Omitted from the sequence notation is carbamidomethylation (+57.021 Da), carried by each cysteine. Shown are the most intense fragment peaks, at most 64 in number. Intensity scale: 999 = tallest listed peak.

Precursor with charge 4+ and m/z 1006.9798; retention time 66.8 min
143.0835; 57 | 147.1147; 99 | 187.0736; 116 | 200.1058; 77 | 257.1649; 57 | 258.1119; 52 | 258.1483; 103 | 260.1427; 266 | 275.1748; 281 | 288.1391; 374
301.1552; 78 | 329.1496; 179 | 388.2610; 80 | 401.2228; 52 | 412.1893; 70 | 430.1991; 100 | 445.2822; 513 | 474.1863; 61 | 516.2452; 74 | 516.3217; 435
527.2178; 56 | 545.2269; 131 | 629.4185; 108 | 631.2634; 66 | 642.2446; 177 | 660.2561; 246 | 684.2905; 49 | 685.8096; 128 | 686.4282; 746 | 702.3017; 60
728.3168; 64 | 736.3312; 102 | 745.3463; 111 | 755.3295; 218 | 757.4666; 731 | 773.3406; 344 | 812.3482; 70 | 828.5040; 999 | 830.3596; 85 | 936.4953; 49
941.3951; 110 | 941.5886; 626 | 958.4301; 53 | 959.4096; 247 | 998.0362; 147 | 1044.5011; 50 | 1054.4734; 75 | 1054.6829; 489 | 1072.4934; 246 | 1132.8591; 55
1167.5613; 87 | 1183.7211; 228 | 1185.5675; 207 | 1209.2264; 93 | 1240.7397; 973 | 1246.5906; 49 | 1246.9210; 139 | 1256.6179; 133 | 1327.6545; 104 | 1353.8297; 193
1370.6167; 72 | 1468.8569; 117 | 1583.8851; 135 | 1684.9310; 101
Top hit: TWLDLFTDEVNQNKEYLSELDTPIGDGDHGMNMAR - 0.60
Precursor neutral mass: 4023.890 Da
Fragment matches:
* 1370.6167 = y13
* 685.8096 = y13 2+
* 736.3312 = y14 2+
* 958.4301 = y18 2+
* 1132.8591 = y30 3+
* 1246.5906 = y33 3+
* 288.1391 = b2
* 401.2228 = b3
* 516.2452 = b4
* 260.1427 = a2
* 1246.9210 = y33 3+ 13C
Further peaks fit a co-eluting peptide: AAGETDDLGELLAAGLAGIQK, charge 2, m/z 1007.04; its peaks: b2 143.0835, y1 147.1147, b3 200.1058, y2 275.1748, b4 329.1496, y3 388.2610, b5 430.1991, y4 445.2822, y5 516.3217, b6 545.2269, b7 660.2561, y7 686.4282, y8 757.4666, b8 773.3406, y9 828.5040, b9 830.3596, y10 941.5886, b10 959.4096, y11 1054.6829, b11 1072.4934, y12 1183.7211, y13 1240.7397, b13 1256.6179, b14 1327.6545, y14 1353.8297, y15 1468.8569, y16 1583.8851, y17 1684.9310

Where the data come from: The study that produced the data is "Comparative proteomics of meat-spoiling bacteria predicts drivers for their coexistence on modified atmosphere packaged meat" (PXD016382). Sample details: material: bacterial cells; medium: meat simulation medium; time: exponential growth phase. Digestion protease: trypsin. Data were collected with HCD fragmentation on Q Exactive HF-X.